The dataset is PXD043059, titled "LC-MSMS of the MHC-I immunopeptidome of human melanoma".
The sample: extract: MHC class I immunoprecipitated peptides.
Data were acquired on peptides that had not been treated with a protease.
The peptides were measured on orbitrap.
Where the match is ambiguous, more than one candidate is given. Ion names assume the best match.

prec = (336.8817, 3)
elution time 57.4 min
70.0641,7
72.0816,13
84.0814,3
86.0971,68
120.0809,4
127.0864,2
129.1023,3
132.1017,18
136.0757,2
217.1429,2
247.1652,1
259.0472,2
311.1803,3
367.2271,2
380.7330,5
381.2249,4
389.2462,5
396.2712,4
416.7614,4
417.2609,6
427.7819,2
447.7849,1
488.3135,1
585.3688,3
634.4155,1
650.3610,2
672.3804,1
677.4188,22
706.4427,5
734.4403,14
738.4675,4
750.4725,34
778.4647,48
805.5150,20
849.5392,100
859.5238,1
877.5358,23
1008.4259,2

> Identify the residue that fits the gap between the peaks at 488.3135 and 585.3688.
A residue mass of 97.0528, that of proline (P), matches the observed gap of 97.0553.

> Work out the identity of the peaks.
y1+ (132.1017); y4+ (488.3135); y5+ (585.3688); y7++ (427.7819); b3+ (311.1803); b6+ (677.4188); b7+ (778.4647); b8+ (877.5358); b7-H2O++ (380.7330); b7-NH3++ (381.2249); b8-H2O+ (859.5238); a2+ (127.0864); a7+ (750.4725); a8+ (849.5392); P immonium (70.0641); V immonium (72.0816); L/I immonium (86.0971)

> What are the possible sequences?
  GPRLPRTVI (99%)

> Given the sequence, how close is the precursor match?
The m/z calculates to 336.8819, so the error is -0.7 ppm.

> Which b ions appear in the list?
b3, b6, b7 and b8.